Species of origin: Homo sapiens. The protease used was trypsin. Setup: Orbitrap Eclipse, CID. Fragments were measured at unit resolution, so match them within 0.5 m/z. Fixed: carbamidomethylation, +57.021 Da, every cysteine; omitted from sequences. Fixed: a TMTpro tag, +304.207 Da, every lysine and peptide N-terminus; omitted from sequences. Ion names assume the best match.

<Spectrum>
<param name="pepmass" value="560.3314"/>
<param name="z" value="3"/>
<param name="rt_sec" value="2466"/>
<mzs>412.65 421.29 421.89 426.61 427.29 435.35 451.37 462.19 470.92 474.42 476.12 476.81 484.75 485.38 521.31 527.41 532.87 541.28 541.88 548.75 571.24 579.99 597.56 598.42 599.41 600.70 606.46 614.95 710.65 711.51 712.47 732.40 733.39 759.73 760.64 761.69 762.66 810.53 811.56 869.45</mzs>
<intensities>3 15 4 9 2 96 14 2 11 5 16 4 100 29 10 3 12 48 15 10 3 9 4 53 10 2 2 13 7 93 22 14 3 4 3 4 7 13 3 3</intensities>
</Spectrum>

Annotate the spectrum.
{"b5++": 435.35, "y1": 451.37, "y5++": 474.42, "b6++": 484.75, "b2": 521.31, "b7++": 541.28, "y7++": 579.99, "y2": 598.42, "y2 isotope": 599.41, "b8++": 614.95, "y3": 711.51, "y3 isotope": 712.47, "b4": 732.40, "b4 isotope": 733.39, "y4": 810.53, "y4 isotope": 811.56, "b5": 869.45}

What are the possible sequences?
SEPNHVIFK (99%)

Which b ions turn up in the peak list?
b2, b4, b5, b6, b7 and b8.

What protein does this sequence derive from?
S-arrestin (SAG, P10523), residues 10 to 18.

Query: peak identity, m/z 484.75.
At m/z 484.75 the ion is b6++, which denotes the first 6 residues (SEPNHV), charge 2+.